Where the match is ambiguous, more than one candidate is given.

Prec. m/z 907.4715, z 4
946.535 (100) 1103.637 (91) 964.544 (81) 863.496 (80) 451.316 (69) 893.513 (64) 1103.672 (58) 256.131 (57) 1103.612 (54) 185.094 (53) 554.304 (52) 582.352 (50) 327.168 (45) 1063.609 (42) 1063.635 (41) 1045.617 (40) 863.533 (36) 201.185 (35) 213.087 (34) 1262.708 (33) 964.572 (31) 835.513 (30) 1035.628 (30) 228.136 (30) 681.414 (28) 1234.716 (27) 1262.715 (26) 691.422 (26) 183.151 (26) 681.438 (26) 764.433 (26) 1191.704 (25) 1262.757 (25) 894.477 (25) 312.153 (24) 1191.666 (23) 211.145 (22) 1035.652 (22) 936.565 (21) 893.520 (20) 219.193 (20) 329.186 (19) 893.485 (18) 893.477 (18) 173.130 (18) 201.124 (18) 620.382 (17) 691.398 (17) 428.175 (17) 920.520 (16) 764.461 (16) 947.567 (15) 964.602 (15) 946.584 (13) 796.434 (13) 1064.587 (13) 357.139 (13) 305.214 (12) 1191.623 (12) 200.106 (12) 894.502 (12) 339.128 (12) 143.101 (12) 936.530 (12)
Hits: {"[+42.0106]-AAAAARPIVTVQALEGDMATDSAATVPLPDVMK[+304.2054]": "90%"}
Formula: C150[13C]7H264N41[15N]O51S2
Theoretical neutral mass: 3625.9002 Da
Share of listed intensity explained: 59%
Bond coverage: 15 of 32
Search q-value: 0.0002
What each peak is:
451.32  y1
582.35  y2
681.44  y3
893.51  y5
1103.64  y7
185.09  b2
256.13  b3
327.17  b4
554.30  b6
764.43  b8
863.50  b9
964.54  b10
1063.64  b11
1191.67  b12
1262.72  b13
946.54  b10-H2O
1045.62  b11-H2O
228.14  a3
835.51  a9
936.57  a10
1035.63  a11
1234.72  a13
201.12  int(VT)
211.15  int(PI)
213.09  int(PD)
312.15  int(PDV)
305.21  intact tag

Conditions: The sample derives from Arachis hypogaea. Sample conditions: run type: fraction series; material: shell; extract: high-pH reversed-phase peptide fraction; itraq channels: mixed treatment conditions. Protease: trypsin. These spectra were measured on TripleTOF 5600.